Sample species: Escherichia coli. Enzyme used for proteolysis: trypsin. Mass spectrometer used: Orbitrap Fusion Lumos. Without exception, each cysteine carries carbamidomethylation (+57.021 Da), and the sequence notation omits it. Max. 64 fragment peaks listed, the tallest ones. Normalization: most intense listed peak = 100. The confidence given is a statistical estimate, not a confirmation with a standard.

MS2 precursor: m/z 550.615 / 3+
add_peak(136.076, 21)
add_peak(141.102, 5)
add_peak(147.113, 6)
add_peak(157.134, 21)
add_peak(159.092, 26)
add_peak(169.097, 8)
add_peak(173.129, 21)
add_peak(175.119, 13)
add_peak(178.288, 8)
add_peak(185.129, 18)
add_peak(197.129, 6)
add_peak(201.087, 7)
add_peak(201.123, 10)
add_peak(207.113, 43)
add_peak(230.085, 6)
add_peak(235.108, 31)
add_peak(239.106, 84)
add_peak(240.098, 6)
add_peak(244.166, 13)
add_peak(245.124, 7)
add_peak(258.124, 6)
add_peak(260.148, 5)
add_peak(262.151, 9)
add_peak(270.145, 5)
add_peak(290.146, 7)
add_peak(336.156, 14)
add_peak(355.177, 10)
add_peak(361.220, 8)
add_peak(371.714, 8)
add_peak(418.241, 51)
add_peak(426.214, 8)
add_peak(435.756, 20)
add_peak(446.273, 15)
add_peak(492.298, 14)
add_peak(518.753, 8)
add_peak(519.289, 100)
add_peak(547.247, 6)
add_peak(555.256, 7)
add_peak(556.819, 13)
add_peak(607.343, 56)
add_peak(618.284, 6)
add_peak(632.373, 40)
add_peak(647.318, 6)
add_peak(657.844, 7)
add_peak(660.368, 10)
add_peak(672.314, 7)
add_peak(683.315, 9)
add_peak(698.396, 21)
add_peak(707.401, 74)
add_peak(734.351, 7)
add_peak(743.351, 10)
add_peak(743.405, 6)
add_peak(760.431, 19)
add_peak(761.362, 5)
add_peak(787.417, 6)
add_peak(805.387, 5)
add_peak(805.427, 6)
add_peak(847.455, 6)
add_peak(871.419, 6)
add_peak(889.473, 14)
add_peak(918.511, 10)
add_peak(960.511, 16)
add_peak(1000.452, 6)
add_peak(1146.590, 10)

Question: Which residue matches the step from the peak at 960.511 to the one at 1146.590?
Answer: That is a gap of 186.079, so it matches tryptophan (W) (residue mass 186.079).

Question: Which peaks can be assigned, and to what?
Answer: y1 +R at 175.119 | y2 +S at 262.151 | y3 +V at 361.220 | y4 +G at 418.241 | y5 +T at 519.289 | y5^2 at 260.148 | y6 +I at 632.373 | y7 +Q at 760.431 | y8 +E at 889.473 | y9 +A at 960.511 | y10 +W at 1146.590 | y12^2 +PA at 657.844 | b2 +AY at 235.108 | b3 +T at 336.156 | b7 at 761.362 | y2-NH3 at 245.124 | y7-NH3 at 743.405 | y7-H2O^2 at 371.714 | b6-H2O at 672.314 | b7-H2O at 743.351 | b9-H2O at 1000.452 | a2 at 207.113 | PA-CO internal at 141.102 | PA internal at 169.097 | AE internal at 201.087 | AW internal at 258.124 | TPA internal at 270.145 | PAW internal at 355.177 | PAWA internal at 426.214 | PAWAE internal at 555.256 | PAWAEQ internal at 683.315 | imm(Y) at 136.076 | imm(W) at 159.092

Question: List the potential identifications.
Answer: AYTPAWAEQITGVSR
Confidence: 0.99
Alternatives: n/a